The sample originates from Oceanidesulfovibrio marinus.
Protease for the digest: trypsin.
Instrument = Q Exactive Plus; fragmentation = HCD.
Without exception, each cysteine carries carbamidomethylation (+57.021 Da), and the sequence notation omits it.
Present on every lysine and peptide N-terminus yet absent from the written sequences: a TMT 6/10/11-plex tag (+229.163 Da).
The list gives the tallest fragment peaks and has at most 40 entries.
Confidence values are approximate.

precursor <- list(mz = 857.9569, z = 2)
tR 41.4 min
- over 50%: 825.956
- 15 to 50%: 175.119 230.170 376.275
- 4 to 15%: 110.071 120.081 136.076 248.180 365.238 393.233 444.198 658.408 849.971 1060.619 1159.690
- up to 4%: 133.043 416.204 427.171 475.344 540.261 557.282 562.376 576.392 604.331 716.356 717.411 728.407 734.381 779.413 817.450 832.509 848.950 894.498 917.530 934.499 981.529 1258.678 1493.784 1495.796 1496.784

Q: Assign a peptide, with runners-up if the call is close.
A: YM(ox)QILSPSFVER
Conf.: 99%

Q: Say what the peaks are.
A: 120.081 is immonium F | 136.076 is immonium Y | 175.119 is y1 | 230.170 is cleaved tag | 365.238 is a1 | 393.233 is b1 | 540.261 is b2 | 604.331 is b3-CH4SO | 717.411 is b4-CH4SO | 734.381 is y6 | 825.956 is p-CH4SO^2 | 848.950 is p-H2O^2 | 894.498 is b5 | 917.530 is b6-CH4SO | 934.499 is y8 | 981.529 is b6 | 1258.678 is y11-CH4SO

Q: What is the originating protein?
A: Formyltetrahydrofolate deformylase (purU, A0A6P1ZM78), residues 174 to 185.

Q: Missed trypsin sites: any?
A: Count: 0.

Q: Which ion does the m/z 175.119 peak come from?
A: mz=175.119; ion=y1; description=the last residue (R), charge 1+